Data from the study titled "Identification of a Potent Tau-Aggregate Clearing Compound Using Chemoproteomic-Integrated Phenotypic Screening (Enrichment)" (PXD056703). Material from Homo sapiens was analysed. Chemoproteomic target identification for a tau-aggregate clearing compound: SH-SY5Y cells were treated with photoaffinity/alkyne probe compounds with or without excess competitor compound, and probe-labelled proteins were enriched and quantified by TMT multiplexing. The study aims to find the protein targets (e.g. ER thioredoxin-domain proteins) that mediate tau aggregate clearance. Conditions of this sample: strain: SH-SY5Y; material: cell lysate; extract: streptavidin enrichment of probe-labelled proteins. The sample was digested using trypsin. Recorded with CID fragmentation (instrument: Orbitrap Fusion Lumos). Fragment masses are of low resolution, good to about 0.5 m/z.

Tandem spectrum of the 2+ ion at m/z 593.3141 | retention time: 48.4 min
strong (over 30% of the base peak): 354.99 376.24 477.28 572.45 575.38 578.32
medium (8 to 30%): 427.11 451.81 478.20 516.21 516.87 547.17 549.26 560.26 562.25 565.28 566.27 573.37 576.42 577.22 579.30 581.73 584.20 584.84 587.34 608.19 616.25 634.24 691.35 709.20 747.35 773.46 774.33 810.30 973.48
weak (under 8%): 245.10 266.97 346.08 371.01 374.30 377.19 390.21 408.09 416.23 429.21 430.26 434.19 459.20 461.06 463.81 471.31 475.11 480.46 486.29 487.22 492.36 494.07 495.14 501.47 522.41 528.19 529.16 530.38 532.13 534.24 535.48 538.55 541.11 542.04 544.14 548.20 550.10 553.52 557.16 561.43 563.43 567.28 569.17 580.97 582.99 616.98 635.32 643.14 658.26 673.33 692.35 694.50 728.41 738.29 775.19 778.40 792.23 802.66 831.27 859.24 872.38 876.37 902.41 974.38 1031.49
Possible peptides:
1. EDYSITTK[TMT6plex] | 99%
PTMs: a TMT 6/10/11-plex tag on K8
Formula: C49[13C]4H85N10[15N]O19
Monoisotopic mass: 1184.6128 Da
Precursor mass error: +0.7 ppm
Backbone bonds with an ion: 6 of 7
Source protein: Probable ATP-dependent RNA helicase DDX23 (DDX23, Q9BUQ8)
Location: 375-382
Taxon: Homo sapiens
Order not shown by the fragments: E1-D2
Assigned peaks: 245.10 = b2, 376.24 = y1, 377.19 = y1 13C, 408.09 = b3, 477.28 = y2, 478.20 = y2 13C, 495.14 = b4, 560.26 = y3-H2O, 561.43 = y3-H2O 13C, 578.32 = y3, 579.30 = y3 13C, 584.20 = parent-H2O++, 608.19 = b5, 691.35 = y4 or b6-H2O, 709.20 = b6, 778.40 = y5, 792.23 = b7-H2O, 810.30 = b7